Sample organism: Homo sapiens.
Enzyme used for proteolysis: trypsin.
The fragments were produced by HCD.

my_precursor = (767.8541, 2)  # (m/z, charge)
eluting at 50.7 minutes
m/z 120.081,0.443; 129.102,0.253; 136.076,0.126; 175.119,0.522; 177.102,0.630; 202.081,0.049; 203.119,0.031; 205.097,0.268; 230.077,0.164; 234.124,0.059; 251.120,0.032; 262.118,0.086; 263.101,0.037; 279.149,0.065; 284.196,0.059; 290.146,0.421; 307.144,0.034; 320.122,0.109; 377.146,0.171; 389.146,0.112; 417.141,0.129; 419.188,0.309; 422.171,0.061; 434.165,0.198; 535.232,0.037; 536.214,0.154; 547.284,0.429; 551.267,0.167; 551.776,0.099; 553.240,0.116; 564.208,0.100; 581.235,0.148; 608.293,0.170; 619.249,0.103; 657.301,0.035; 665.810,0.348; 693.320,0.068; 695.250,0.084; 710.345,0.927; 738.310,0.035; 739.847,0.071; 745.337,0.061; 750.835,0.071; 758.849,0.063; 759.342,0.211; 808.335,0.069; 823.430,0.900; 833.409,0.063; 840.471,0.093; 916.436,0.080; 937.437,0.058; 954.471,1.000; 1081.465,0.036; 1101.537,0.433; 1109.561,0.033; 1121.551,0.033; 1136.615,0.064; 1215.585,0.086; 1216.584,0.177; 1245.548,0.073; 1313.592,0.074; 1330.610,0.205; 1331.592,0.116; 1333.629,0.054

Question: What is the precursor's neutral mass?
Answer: Take the m/z, subtract 1.00728, multiply what remains by 2, and you get 1533.694 Da.

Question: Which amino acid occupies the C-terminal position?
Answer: Arginine, i.e. R.

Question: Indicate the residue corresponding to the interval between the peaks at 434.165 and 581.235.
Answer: Peak-to-peak difference 147.070; matches phenylalanine (F), residue mass 147.068.

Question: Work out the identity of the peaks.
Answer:
175.119,y1 +R
290.146,y2 +D
419.188,y3 +E
547.284,y4 +K
710.345,y5 +Y
823.430,y6 +L
954.471,y7 +M
1101.537,y8 +F
551.267,y8 2+
1215.585,y9 +N
608.293,y9 2+
1330.610,y10 +N(+0.98)
665.810,y10 2+
205.097,b2 +GF
320.122,b3 +N(+0.98)
434.165,b4 +N
581.235,b5 +F
1245.548,b10
693.320,y5-NH3
937.437,y7-NH3
1313.592,y10-NH3
657.301,y10-NH3 2+
417.141,b4-NH3
564.208,b5-NH3
695.250,b6-NH3
808.335,b7-NH3
177.102,a2
553.240,a5
758.849,precursor-H2O 2+
759.342,precursor-NH3 2+
202.081,internal-N(+0.98)N-CO
230.077,internal-N(+0.98)N
234.124,internal-NF-CO
262.118,internal-NF
263.101,internal-FN(+0.98)
377.146,internal-FN(+0.98)N
120.081,immonium F
136.076,immonium Y

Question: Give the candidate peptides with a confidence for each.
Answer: GFN(+0.98)NFMLYKEDR
Confidence: secure
Runners-up: none in contention

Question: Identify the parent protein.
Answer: Killer cell immunoglobulin-like receptor 3DL2 (KIR3DL2, P43630), residues 54 to 65.

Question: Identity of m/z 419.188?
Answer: For m/z 419.188, the assignment is y3: the last 3 residues (EDR), charge 1+.

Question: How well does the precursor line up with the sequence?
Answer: A theoretical m/z of 767.8534 puts the error at +0.9 ppm.

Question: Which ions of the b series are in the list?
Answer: b2, b3, b4, b5 and b10.